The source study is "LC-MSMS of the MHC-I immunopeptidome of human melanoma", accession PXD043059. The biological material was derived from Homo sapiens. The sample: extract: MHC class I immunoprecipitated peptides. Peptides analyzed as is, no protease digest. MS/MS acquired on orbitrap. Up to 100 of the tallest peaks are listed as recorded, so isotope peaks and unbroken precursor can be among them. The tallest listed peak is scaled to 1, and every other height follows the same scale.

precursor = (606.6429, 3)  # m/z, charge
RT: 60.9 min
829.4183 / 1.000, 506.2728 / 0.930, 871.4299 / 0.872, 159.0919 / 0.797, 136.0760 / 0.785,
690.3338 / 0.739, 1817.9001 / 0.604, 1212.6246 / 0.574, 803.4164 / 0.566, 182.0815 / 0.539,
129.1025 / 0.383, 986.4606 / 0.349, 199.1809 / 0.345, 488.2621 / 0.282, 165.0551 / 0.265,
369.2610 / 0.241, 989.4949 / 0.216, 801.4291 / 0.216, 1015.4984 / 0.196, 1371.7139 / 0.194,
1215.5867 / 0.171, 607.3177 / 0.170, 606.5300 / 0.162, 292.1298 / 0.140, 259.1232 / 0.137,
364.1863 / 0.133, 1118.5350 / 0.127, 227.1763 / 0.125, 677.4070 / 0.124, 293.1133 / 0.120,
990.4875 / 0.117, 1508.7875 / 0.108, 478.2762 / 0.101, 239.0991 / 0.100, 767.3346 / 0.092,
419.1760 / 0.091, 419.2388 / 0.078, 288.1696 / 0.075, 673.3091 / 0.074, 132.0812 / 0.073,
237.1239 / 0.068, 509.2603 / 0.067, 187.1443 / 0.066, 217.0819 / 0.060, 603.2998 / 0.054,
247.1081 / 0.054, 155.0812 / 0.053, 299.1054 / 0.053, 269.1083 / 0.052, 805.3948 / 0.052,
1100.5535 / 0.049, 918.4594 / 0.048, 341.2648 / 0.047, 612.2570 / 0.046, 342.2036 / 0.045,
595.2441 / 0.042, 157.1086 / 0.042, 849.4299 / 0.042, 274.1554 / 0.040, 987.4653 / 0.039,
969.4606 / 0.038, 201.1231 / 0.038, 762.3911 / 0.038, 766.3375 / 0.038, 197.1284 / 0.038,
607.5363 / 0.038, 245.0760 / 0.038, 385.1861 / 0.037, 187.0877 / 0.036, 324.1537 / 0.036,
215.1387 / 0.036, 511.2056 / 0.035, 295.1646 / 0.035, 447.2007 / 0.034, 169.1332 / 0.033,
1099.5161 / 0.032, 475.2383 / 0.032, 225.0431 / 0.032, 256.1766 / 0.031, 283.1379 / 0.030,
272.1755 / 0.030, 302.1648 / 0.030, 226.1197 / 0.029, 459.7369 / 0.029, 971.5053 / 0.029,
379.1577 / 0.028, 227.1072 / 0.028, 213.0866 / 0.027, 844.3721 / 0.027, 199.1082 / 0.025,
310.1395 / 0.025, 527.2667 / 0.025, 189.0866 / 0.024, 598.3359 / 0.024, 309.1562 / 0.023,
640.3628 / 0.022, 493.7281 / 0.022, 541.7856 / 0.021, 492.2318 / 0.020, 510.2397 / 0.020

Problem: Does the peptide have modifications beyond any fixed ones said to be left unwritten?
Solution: No modification to report.

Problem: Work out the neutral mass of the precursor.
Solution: Take the m/z, subtract 1.00728, multiply what remains by 3, and you get 1816.907 Da.

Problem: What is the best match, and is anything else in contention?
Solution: RVYSPPEWISRHQY
Est. probability: 99%

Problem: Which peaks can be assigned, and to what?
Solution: imm(Y) = 136.08; imm(W) = 159.09; y1 = 182.08; IS internal = 201.12; b2 = 256.18; y2-H2O = 292.13; y2-NH3 = 293.11; b5(2+) = 302.16; y2 = 310.14; PPE internal = 324.15; b3 = 419.24; y3 = 447.20; a4 = 478.28; b4-H2O = 488.26; b4 = 506.27; SRHQ internal = 509.26; y4 = 603.30; y5-NH3 = 673.31; y5 = 690.33; a7 = 801.43; y6 = 803.42; b7 = 829.42; y7 = 989.49; b8 = 1015.50; y8 = 1118.54; y9 = 1215.59; b11 = 1371.71; b12 = 1508.79; p = 1817.90

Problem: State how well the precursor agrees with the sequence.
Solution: Calculated m/z: 606.6409; error: +3.3 ppm.

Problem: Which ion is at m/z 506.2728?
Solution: mz=506.2728; ion=b4; description=the first 4 residues (RVYS), charge 1+

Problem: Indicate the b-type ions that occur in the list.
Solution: b2, b3, b4, b5, b7, b8, b11 and b12.

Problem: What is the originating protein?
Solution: Serine/threonine-protein kinase pim-2 (PIM2, Q9P1W9), residues 201 to 214.